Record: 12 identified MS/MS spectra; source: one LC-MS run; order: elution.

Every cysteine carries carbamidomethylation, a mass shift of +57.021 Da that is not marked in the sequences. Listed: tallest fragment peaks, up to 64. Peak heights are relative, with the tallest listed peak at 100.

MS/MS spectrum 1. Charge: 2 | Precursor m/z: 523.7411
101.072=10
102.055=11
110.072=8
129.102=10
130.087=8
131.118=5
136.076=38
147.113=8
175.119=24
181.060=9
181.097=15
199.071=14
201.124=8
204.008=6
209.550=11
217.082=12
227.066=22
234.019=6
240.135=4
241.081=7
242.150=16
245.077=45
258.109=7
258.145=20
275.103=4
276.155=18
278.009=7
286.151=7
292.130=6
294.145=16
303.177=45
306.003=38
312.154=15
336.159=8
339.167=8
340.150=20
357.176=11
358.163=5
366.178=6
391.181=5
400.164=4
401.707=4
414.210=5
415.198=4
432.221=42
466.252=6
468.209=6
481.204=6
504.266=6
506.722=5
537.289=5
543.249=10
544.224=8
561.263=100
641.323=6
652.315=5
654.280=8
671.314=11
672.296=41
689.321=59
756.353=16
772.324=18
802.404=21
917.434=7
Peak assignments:
m/z 175.119: y1+ +R
m/z 303.177: y2+ +Q
m/z 432.221: y3+ +E
m/z 561.263: y4+ +E
m/z 689.321: y5+ +Q
m/z 802.404: y6+ +L
m/z 401.707: y6++
m/z 917.434: y7+ +D
m/z 245.077: b2+ +ED
m/z 358.163: b3+ +L
m/z 286.151: y2-NH3+
m/z 414.210: y3-H2O+
m/z 415.198: y3-NH3+
m/z 543.249: y4-H2O+
m/z 671.314: y5-H2O+
m/z 672.296: y5-NH3+
m/z 336.159: y5-H2O++
m/z 227.066: b2-H2O+
m/z 340.150: b3-H2O+
m/z 468.209: b4-H2O+
m/z 102.055: a1+
m/z 217.082: a2+
m/z 242.150: internal LQ
m/z 258.109: internal QE
m/z 357.176: internal DLQ
m/z 101.072: Imm-Q
Putative peptide: EDLQEEQR, 0.99
Mods: none | Calculated monoisotopic mass: 1045.4676 Da | Mass error: +0.0 ppm
Further peaks fit a co-eluting peptide: YQDHIDEK [z=2] - y1+ 147.113, y2+ 276.155, b2+ 292.130, y3+ 391.181, y4+ 504.266, y5+ 641.323, y6+ 756.353, b6+ 772.324

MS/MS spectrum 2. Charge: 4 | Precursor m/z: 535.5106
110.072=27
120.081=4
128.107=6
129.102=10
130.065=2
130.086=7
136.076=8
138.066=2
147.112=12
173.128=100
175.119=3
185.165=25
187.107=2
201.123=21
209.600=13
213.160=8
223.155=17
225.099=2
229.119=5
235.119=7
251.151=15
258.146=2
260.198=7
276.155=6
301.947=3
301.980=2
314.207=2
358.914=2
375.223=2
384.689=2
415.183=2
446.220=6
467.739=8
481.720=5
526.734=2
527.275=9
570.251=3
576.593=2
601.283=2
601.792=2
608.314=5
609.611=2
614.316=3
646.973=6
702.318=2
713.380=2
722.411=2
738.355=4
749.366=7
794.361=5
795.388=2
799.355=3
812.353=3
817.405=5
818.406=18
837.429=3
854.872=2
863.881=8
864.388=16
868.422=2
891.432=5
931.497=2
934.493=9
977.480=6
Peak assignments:
m/z 147.112: y1+ +K
m/z 276.155: y2+ +E
m/z 375.223: y3+ +V
m/z 749.366: y7+
m/z 864.388: y8+ +D
m/z 977.480: y9+ +I
m/z 601.283: y11++ +SH
m/z 702.318: y13++ +SD
m/z 799.355: y15++ +GH
m/z 863.881: y16++ +E
m/z 646.973: y18+++ +LV
m/z 201.123: b2+ +SI
m/z 314.207: b3+ +L
m/z 129.102: y1-H2O+
m/z 130.086: y1-NH3+
m/z 258.146: y2-H2O+
m/z 854.872: y16-H2O++
m/z 173.128: a2+
m/z 185.165: internal LV-CO
m/z 213.160: internal LV
m/z 223.155: internal HI-CO
m/z 225.099: internal HS
m/z 229.119: internal VE
m/z 251.151: internal HI
m/z 110.072: Imm-H
Putative peptide: SILVEGHSDSHIDSASEVEK, 0.99
Mods: none | Calculated monoisotopic mass: 2138.0128 Da | Mass error: +0.3 ppm

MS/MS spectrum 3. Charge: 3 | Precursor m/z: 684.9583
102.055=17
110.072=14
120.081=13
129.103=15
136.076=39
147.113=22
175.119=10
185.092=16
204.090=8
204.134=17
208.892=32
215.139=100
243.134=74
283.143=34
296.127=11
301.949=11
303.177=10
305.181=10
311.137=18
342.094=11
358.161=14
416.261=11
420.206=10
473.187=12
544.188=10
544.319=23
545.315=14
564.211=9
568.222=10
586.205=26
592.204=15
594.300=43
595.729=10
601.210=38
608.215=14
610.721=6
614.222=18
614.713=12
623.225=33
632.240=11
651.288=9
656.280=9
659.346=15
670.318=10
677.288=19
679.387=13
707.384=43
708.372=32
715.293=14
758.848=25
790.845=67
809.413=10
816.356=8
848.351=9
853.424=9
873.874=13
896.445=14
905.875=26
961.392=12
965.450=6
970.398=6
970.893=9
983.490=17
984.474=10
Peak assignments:
m/z 147.113: y1+ +K
m/z 568.222: y4+ +NCM[Oxidation]
m/z 715.293: y5+ +F
m/z 790.845: y14++
m/z 848.351: y15++ +D
m/z 905.875: y16++ +D
m/z 970.398: y17++ +E
m/z 243.134: b2+ +IE
m/z 358.161: b3+ +D
m/z 473.187: b4+ +D
m/z 129.103: y1-H2O+
m/z 651.288: y5-CH4SO+
m/z 758.848: y14-CH4SO++
m/z 816.356: y15-CH4SO++
m/z 873.874: y16-CH4SO++
m/z 961.392: y17-H2O++
m/z 215.139: a2+
m/z 102.055: Imm-E
m/z 110.072: Imm-H
m/z 120.081: Imm-F
m/z 970.893: y17++ isotope
Putative peptide: IEDDPDGSGTTHLFNCM[Oxidation]K, 0.90
Mods: oxidation on M17 | Calculated monoisotopic mass: 2051.8565 Da | Mass error: -1.6 ppm

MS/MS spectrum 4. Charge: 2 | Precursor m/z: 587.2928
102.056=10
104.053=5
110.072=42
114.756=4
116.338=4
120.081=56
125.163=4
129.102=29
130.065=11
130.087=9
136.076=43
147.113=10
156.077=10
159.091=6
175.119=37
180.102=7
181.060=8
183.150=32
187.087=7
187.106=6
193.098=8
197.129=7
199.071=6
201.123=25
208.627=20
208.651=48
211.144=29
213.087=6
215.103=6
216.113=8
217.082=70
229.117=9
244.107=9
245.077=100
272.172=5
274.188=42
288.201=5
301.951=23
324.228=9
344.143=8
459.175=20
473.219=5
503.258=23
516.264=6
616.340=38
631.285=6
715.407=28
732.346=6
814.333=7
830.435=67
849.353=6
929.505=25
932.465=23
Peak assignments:
m/z 175.119: y1+ +R
m/z 274.188: y2+ +V
m/z 503.258: y4+ +ND
m/z 616.340: y5+ +L
m/z 715.407: y6+ +V
m/z 830.435: y7+ +D
m/z 929.505: y8+ +V
m/z 245.077: b2+ +DE
m/z 344.143: b3+ +V
m/z 459.175: b4+ +D
m/z 217.082: a2+
m/z 187.106: internal VD-CO
m/z 201.123: internal EV-CO
m/z 215.103: internal VD
m/z 229.117: internal EV
m/z 102.056: Imm-E
Putative peptide: DEVDVLNDVR, 0.99
Mods: none | Calculated monoisotopic mass: 1172.5673 Da | Mass error: +3.2 ppm

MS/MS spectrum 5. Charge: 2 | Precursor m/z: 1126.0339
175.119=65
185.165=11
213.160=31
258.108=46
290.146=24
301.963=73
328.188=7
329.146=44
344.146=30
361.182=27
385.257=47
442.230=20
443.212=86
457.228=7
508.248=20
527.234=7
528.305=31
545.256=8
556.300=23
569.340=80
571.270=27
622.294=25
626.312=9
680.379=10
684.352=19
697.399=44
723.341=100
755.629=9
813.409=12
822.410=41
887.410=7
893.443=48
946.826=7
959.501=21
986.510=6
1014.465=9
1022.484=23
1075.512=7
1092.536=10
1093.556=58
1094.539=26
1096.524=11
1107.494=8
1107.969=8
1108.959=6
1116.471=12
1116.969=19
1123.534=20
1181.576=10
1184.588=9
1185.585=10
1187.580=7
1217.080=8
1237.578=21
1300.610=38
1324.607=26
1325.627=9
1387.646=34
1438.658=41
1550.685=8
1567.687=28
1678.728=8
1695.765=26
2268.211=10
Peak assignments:
m/z 175.119: y1+ +R
m/z 290.146: y2+ +D
m/z 361.182: y3+ +A
m/z 508.248: y4+ +F
m/z 622.294: y5+ +N
m/z 723.341: y6+ +T
m/z 822.410: y7+ +V
m/z 893.443: y8+ +A
m/z 1022.484: y9+ +E
m/z 1123.534: y10+ +T
m/z 1237.578: y11+ +N
m/z 1324.607: y12+ +S
m/z 1438.658: y13+ +N
m/z 1567.687: y14+ +E
m/z 1695.765: y15+ +Q
m/z 213.160: b2+ +VL
m/z 328.188: b3+ +D
m/z 443.212: b4+ +D
m/z 556.300: b5+ +I
m/z 684.352: b6+ +Q
m/z 813.409: b7+ +E
m/z 1014.465: b9+ +NS
m/z 1550.685: y14-NH3+
m/z 1678.728: y15-NH3+
m/z 185.165: a2+
m/z 528.305: a5+
m/z 258.108: internal QE
m/z 344.146: internal LDD
m/z 457.228: internal LDDI
Putative peptide: VLDDIQENSNTEAVTNFADR, 0.90
Mods: none | Calculated monoisotopic mass: 2250.0400 Da | Mass error: +5.9 ppm

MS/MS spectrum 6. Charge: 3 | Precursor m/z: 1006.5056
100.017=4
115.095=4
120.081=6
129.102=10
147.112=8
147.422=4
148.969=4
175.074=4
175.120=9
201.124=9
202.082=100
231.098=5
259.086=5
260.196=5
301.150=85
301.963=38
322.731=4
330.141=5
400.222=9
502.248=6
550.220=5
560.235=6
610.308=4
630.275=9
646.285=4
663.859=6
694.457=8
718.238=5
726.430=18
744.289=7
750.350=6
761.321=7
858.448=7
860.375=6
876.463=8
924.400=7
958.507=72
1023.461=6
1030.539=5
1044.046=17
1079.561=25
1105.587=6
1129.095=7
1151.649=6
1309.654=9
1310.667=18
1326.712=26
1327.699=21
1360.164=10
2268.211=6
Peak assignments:
m/z 147.112: y1+ +K
m/z 260.196: y2+ +I
m/z 694.457: y6+
m/z 1326.712: y12+
m/z 663.859: y12++
m/z 858.448: y15++ +LFE
m/z 1044.046: y19++
m/z 1079.561: y20++ +A
m/z 1129.095: y21++ +V
m/z 1309.654: y24++ +DDM
m/z 202.082: b2+ +SN
m/z 301.150: b3+ +V
m/z 400.222: b4+ +V
m/z 630.275: b6+ +DD
m/z 761.321: b7+ +M
m/z 860.375: b8+ +V
m/z 129.102: y1-H2O+
m/z 744.289: b7-NH3+
m/z 330.141: internal ASNG
m/z 120.081: Imm-F
Putative peptide: SNVVDDMVASNGILFEPGEHPDHVVVIK, 0.90
Mods: none | Calculated monoisotopic mass: 3016.4964 Da | Mass error: -0.5 ppm

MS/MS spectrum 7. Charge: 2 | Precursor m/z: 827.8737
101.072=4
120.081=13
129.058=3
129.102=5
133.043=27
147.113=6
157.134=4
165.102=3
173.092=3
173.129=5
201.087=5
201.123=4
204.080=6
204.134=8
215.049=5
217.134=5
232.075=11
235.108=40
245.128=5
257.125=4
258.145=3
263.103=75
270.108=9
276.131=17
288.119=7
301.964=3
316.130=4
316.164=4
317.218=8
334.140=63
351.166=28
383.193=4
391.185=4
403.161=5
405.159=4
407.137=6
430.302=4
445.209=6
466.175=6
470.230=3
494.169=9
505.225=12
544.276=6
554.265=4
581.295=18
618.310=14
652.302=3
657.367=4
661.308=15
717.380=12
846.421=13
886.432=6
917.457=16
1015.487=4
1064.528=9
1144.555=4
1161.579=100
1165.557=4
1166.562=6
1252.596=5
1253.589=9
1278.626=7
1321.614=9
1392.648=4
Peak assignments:
m/z 147.113: y1+ +K
m/z 391.185: y3+ +DE
m/z 505.225: y4+ +N
m/z 618.310: y5+ +L
m/z 717.380: y6+ +V
m/z 846.421: y7+ +E
m/z 917.457: y8+ +A
m/z 1064.528: y9+ +F
m/z 1161.579: y10+ +P
m/z 581.295: y10++
m/z 1321.614: y11+ +C
m/z 661.308: y11++
m/z 1392.648: y12+ +A
m/z 263.103: b2+ +DF
m/z 334.140: b3+ +A
m/z 494.169: b4+ +C
m/z 129.102: y1-H2O+
m/z 258.145: y2-H2O+
m/z 1144.555: y10-NH3+
m/z 652.302: y11-H2O++
m/z 316.130: b3-H2O+
m/z 235.108: a2+
m/z 466.175: a4+
m/z 173.092: internal AE-CO
m/z 201.087: internal AE
m/z 204.080: internal AC-CO
m/z 217.134: internal PF-CO
m/z 232.075: internal AC
m/z 245.128: internal PF
m/z 316.164: internal PFA
m/z 405.159: internal CPF
m/z 445.209: internal PFAE
m/z 544.276: internal PFAEV
m/z 120.081: Imm-F
m/z 133.043: Imm-C(cam)
Putative peptide: DFACPFAEVLNDEK, 0.99
Mods: only the fixed ones | Calculated monoisotopic mass: 1653.7345 Da | Mass error: -1.0 ppm

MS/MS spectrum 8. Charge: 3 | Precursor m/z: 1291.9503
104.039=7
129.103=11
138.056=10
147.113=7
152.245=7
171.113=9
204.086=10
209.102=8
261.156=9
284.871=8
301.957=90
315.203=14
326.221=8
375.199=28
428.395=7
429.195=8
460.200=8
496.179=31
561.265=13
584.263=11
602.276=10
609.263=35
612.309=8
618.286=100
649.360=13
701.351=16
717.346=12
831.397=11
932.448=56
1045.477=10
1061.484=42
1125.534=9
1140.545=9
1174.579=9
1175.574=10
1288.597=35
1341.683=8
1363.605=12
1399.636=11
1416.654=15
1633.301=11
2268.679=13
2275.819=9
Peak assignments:
m/z 147.113: y1+ +K
m/z 261.156: y2+ +N
m/z 375.199: y3+ +N
m/z 561.265: y5+ +GE
m/z 618.286: y6+ +G
m/z 717.346: y7+ +V
m/z 831.397: y8+ +N
m/z 932.448: y9+ +T
m/z 1061.484: y10+ +E
m/z 1174.579: y11+ +L
m/z 1288.597: y12+ +N
m/z 1416.654: y13+ +Q
m/z 1045.477: y20++
m/z 171.113: b2+ +GL
m/z 460.200: b5+ +SDS
m/z 602.276: b7+ +AA
m/z 701.351: b8+ +V
m/z 129.103: y1-H2O+
m/z 1399.636: y13-NH3+
m/z 584.263: b7-H2O+
m/z 1125.534: b12-H2O+
m/z 429.195: internal LDEA
m/z 1175.574: y11+ isotope
Putative peptide: GLSDSAAVNNTLVNLDEASGGETEIQNLETNVGGENNK, 0.90
Mods: none | Calculated monoisotopic mass: 3872.8148 Da | Mass error: +3.7 ppm

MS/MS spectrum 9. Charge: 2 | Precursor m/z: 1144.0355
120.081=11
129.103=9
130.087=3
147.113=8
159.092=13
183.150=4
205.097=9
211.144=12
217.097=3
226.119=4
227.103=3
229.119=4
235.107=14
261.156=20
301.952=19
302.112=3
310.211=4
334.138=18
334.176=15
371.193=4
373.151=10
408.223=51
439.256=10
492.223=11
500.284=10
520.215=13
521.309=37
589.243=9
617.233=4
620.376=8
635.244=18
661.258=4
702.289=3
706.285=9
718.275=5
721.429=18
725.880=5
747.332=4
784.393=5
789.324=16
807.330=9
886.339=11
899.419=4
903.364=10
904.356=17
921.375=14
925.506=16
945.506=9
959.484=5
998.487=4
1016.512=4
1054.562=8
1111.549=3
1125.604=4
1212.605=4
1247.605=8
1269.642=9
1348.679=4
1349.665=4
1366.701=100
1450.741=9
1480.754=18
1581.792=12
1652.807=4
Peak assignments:
m/z 147.113: y1+ +K
m/z 261.156: y2+ +N
m/z 408.223: y3+ +F
m/z 521.309: y4+ +I
m/z 620.376: y5+ +V
m/z 721.429: y6+ +T
m/z 925.506: y8+ +GF
m/z 1054.562: y9+ +E
m/z 1125.604: y10+ +A
m/z 1212.605: y11+ +S
m/z 1269.642: y12+ +G
m/z 1366.701: y13+ +P
m/z 1480.754: y14+ +N
m/z 1581.792: y15+ +T
m/z 1652.807: y16+ +A
m/z 205.097: b2+ +FG
m/z 334.138: b3+ +E
m/z 520.215: b4+ +W
m/z 635.244: b5+ +D
m/z 706.285: b6+ +A
m/z 807.330: b7+ +T
m/z 921.375: b8+ +N
m/z 129.103: y1-H2O+
m/z 130.087: y1-NH3+
m/z 1348.679: y13-H2O+
m/z 1349.665: y13-NH3+
m/z 617.233: b5-H2O+
m/z 789.324: b7-H2O+
m/z 903.364: b8-H2O+
m/z 904.356: b8-NH3+
m/z 492.223: a4+
m/z 302.112: internal WD
m/z 373.151: internal GEW
m/z 120.081: Imm-F
m/z 159.092: Imm-W
Putative peptide: FGEWDATNPGSAEGFTVIFNK, 0.99
Mods: none | Calculated monoisotopic mass: 2286.0593 Da | Mass error: -1.3 ppm

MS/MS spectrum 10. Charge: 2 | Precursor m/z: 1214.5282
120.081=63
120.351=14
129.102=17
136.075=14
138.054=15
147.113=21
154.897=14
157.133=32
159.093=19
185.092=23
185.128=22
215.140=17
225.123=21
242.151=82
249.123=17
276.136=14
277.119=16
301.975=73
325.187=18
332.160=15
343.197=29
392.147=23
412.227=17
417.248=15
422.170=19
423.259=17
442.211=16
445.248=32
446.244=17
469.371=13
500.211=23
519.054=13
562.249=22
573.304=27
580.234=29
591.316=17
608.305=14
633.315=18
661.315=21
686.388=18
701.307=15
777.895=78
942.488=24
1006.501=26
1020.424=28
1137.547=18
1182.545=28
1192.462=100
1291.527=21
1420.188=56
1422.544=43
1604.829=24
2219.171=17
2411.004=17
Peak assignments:
m/z 147.113: y1+ +K
m/z 422.170: y3+ +CD
m/z 580.234: y5+ +GT
m/z 1020.424: y9+
m/z 1192.462: y11+ +GD
m/z 1291.527: y12+ +V
m/z 562.249: b5+
m/z 661.315: b6+ +V
m/z 1006.501: b9+ +TMI
m/z 1137.547: b10+ +M
m/z 129.102: y1-H2O+
m/z 332.160: internal VTM
m/z 392.147: internal FED
m/z 445.248: internal VTMI
m/z 120.081: Imm-F
Putative peptide: GIFEDVTMIMVGDHGM[Oxidation]VGTCDK, 0.90
Mods: oxidation on M16 | Calculated monoisotopic mass: 2427.0579 Da | Mass error: -6.6 ppm

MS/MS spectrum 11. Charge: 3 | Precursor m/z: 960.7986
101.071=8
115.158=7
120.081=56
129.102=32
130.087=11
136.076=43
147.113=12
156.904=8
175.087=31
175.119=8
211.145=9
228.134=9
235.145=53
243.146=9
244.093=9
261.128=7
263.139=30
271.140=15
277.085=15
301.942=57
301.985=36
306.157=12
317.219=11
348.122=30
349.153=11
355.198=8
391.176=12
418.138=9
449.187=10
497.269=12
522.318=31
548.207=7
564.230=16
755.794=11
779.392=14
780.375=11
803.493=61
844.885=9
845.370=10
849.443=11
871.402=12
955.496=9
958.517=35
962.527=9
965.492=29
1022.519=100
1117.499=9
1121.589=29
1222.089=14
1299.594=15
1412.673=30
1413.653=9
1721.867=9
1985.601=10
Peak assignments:
m/z 147.113: y1+ +K
m/z 317.219: y3+ +GI
m/z 779.392: y7+
m/z 965.492: y9+ +SV
m/z 1022.519: y10+ +G
m/z 1121.589: y11+ +V
m/z 263.139: b2+ +YV
m/z 564.230: b5+ +ADD
m/z 1299.594: b11+
m/z 1412.673: b12+ +I
m/z 844.885: b14++ +M[Oxidation]E
m/z 129.102: y1-H2O+
m/z 130.087: y1-NH3+
m/z 958.517: y10-CH4SO+
m/z 871.402: b15-H2O++
m/z 235.145: a2+
m/z 228.134: internal AVG
m/z 261.128: internal IM[Oxidation]
m/z 277.085: internal M[Oxidation]E
m/z 348.122: internal M[Oxidation]EA
m/z 355.198: internal PEK
m/z 120.081: Imm-F
m/z 136.076: Imm-Y
Putative peptide: YVADDPEKYFAIM[Oxidation]EAVGSVDM[Oxidation]SLGIK, 0.90
Mods: oxidation on M13 and oxidation on M21 | Calculated monoisotopic mass: 2879.3609 Da | Mass error: +4.5 ppm

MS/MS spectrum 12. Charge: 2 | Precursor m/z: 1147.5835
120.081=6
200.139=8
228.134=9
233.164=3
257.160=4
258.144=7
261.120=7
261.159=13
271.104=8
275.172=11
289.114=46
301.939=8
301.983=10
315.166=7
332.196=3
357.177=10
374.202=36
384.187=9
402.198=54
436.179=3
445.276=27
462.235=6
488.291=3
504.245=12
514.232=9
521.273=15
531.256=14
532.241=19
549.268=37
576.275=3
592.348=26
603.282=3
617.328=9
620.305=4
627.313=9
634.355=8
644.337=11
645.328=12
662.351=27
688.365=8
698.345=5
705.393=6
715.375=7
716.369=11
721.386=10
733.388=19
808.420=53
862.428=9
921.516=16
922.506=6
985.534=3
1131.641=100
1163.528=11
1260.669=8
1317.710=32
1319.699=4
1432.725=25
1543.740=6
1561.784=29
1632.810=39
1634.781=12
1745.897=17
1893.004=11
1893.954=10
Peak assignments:
m/z 275.172: y2+ +QK
m/z 445.276: y4+ +GL
m/z 592.348: y5+ +F
m/z 721.386: y6+ +E
m/z 808.420: y7+ +S
m/z 921.516: y8+ +I
m/z 1131.641: y10+ +PL
m/z 1260.669: y11+ +E
m/z 1317.710: y12+ +G
m/z 1432.725: y13+ +D
m/z 1561.784: y14+ +E
m/z 1632.810: y15+ +A
m/z 1745.897: y16+ +L
m/z 289.114: b3+ +SSN
m/z 402.198: b4+ +I
m/z 549.268: b5+ +F
m/z 662.351: b6+ +L
m/z 733.388: b7+ +A
m/z 862.428: b8+ +E
m/z 1163.528: b11+ +DGE
m/z 257.160: y2-H2O+
m/z 258.144: y2-NH3+
m/z 271.104: b3-H2O+
m/z 384.187: b4-H2O+
m/z 531.256: b5-H2O+
m/z 532.241: b5-NH3+
m/z 644.337: b6-H2O+
m/z 645.328: b6-NH3+
m/z 715.375: b7-H2O+
m/z 716.369: b7-NH3+
m/z 261.120: a3+
m/z 374.202: a4+
m/z 521.273: a5+
m/z 634.355: a6+
m/z 705.393: a7+
m/z 200.139: internal NI-CO
m/z 228.134: internal NI
m/z 233.164: internal IF-CO
m/z 261.159: internal IF
m/z 315.166: internal SNI
m/z 332.196: internal FLA
m/z 462.235: internal SNIF
m/z 488.291: internal NIFL
m/z 120.081: Imm-F
Putative peptide: SSNIFLAEDGEPLISEFGLQK, 0.99
Mods: none | Calculated monoisotopic mass: 2293.1478 Da | Mass error: +2.0 ppm

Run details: The specimen is from Arabidopsis thaliana. Tissues homogenized, trypsin digested; full proteome fractionated by hydrophilic strong anion exchange (24 fractions), phosphopeptides IMAC-enriched and basic RP fractionated; native SEC (Superose 6, 80 fractions); DDA on Q Exactive HF. Protein cleavage by trypsin. Instrument: Q Exactive HF, HCD.